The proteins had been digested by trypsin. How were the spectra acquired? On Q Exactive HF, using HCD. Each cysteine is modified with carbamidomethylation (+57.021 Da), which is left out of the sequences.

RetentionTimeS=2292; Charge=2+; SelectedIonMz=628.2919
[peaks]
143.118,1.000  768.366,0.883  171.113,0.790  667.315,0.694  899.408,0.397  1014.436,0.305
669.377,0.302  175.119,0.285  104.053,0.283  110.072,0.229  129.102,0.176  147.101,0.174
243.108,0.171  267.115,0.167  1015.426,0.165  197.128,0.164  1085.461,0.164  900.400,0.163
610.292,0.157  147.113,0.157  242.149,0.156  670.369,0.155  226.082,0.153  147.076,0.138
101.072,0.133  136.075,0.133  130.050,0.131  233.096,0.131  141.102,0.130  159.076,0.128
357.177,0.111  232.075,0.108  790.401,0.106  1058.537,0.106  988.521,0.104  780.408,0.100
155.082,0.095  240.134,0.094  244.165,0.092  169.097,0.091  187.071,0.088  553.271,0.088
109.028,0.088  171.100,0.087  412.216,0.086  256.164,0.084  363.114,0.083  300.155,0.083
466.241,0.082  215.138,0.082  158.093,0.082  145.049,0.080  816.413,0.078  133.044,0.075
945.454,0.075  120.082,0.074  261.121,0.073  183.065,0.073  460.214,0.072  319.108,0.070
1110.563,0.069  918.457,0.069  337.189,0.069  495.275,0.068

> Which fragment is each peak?
175.119  y1
466.241  y3
553.271  y4
610.292  y5
667.315  y6
768.366  y7
899.408  y8
1014.436  y9
1085.461  y10
171.113  b2
242.149  b3
357.177  b4
158.093  y1-17
143.118  a2
159.076  internal TG
187.071  internal AD
233.096  internal MT
300.155  internal LAD
101.072  Q immonium
104.053  M immonium
136.075  Y immonium

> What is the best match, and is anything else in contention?
GLADMTGGSYQR (99%)

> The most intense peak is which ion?
Ion a2 is the peak at m/z 143.118: the first 2 residues (GL), charge 1+, minus CO.

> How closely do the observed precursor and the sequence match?
The deviation from the calculated m/z of 628.2904 is +2.4 ppm.

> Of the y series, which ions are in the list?
y1, y3, y4, y5, y6, y7, y8, y9 and y10.